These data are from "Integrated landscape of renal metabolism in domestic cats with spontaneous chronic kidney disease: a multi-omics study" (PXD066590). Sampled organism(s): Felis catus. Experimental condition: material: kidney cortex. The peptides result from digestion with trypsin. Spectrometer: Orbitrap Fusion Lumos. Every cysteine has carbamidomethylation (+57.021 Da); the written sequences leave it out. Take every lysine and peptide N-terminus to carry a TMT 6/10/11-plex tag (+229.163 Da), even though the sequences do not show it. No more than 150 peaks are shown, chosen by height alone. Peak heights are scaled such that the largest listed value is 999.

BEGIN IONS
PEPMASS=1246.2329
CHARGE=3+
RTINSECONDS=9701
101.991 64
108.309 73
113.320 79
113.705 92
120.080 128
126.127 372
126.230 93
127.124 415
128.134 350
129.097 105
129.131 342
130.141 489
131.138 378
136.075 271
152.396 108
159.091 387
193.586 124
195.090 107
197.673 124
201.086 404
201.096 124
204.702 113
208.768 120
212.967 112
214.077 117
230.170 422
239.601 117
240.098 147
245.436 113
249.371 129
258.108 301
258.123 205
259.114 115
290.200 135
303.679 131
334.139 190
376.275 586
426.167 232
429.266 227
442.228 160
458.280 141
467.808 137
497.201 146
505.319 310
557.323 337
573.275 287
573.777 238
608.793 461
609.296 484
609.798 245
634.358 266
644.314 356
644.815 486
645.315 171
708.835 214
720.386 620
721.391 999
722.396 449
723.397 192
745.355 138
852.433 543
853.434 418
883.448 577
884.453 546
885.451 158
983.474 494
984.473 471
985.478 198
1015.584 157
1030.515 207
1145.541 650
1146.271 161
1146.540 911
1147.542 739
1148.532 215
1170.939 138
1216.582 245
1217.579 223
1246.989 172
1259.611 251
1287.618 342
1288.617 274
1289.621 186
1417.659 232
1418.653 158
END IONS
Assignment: AQQYYFDAAEAEAWMSEQELYMMSEEK, probability 99%
PTMs: only the fixed ones; Elemental formula: C160[13C]8H244N34[15N]2O54S3; Calculated monoisotopic mass: 3735.6825 Da; Intensity explained: 71%; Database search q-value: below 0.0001; Protein match: Spectrin beta chain (SPTBN1, A0ABI7VQT8); Location: 1596-1622; Organism: Felis catus; Measured neutral mass: 3735.677 Da
Fragment ions:
120.080  imm. F
126.127  tag reporter
127.124  tag reporter
128.134  tag reporter
129.131  tag reporter
130.141  tag reporter
131.138  tag reporter
136.075  imm. Y
159.091  imm. W
201.086  AE internal
230.170  whole tag
240.098  EQ-H2O internal
258.108  EQ internal
258.123  AW internal
259.114  EQ internal 13C
334.139  FDA internal
376.275  y1
426.167  YFD internal
429.266  b2
497.201  YFDA internal
505.319  y2
557.323  b3
634.358  y3
720.386  b4
721.391  y4
722.396  y4 13C
723.397  y4 13C2
852.433  y5
853.434  y5 13C
883.448  b5
884.453  b5 13C
885.451  b5 13C2
983.474  y6
984.473  y6 13C
985.478  y6 13C2
1030.515  b6
1145.541  b7
1146.540  y7
1147.542  y7 13C
1216.582  b8
1217.579  b8 13C
1259.611  y8
1287.618  b9
1288.617  b9 13C
1289.621  b9 13C2